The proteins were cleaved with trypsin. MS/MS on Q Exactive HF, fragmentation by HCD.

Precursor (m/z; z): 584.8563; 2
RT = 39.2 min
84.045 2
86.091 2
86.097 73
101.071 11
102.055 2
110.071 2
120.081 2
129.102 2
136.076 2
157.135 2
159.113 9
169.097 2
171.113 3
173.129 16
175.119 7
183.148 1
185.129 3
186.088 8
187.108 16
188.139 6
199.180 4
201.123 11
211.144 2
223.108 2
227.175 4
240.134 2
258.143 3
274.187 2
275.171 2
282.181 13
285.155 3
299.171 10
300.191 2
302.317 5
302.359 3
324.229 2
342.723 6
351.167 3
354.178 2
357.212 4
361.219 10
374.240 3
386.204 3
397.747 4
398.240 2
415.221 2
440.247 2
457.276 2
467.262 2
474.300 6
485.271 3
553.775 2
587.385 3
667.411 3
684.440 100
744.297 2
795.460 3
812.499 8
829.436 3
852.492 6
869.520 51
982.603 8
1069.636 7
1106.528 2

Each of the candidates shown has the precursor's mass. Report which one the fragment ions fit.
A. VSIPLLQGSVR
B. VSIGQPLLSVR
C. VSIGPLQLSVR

B: VSIGQPLLSVR. b and y ions matched: 8 for A, 15 for B and 11 for C.

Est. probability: 99%
Peak identities: y1 +R at 175.119, y2 +V at 274.187, y3 +S at 361.219, y4 +L at 474.300, y5 +L at 587.385, y6 +P at 684.440, y6^2+ at 342.723, y7 +Q at 812.499, y8 +G at 869.520, y9 +I at 982.603, y10 +S at 1069.636, b2 +VS at 187.108, b3 +I at 300.191, b4 +G at 357.212, b5 +Q at 485.271, y4-NH3 at 457.276, y6-NH3 at 667.411, y7-H2O^2+ at 397.747, y7-NH3^2+ at 398.240, y8-NH3 at 852.492, b2-H2O at 169.097, b3-H2O at 282.181, b5-H2O at 467.262, a2 at 159.113, int IG at 171.113, int SI-CO at 173.129, int PL-CO at 183.148, int GQ at 186.088, int LL-CO at 199.180, int SI at 201.123, int PL at 211.144, int LL at 227.175, int SIG-H2O at 240.134, int SIG at 258.143, int IGQ at 299.171, int PLL at 324.229, int SIGQ at 386.204, imm(Q-NH3) at 84.045, imm(L/I) at 86.097, imm(Q) at 101.071